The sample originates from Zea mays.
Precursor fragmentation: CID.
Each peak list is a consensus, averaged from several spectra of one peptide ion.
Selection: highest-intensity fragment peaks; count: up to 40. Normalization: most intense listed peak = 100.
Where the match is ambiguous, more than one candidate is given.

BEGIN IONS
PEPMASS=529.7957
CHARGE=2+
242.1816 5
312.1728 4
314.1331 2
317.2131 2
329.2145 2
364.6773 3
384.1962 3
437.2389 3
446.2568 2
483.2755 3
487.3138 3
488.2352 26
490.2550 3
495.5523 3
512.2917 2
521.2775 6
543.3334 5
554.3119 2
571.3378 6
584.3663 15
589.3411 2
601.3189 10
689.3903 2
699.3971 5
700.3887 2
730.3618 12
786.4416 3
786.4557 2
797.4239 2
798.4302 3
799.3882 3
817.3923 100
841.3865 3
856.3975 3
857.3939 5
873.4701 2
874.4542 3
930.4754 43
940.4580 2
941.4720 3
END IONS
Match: KISELPESR (confidence 99%)
PTMs: none
Elemental formula: C45H79N13O16
Share of listed intensity explained: 72%
Cleavages seen: 6 of 8
Peak labels: 242.1816 (b2), 314.1331 (int(PES)), 329.2145 (b3), 488.2352 (y4), 521.2775 (p-NH3(2+)), 543.3334 (a5), 554.3119 (b5-NH3), 571.3378 (b5), 601.3189 (y5), 730.3618 (y6), 797.4239 (b7), 799.3882 (y7-H2O), 817.3923 (y7), 930.4754 (y8)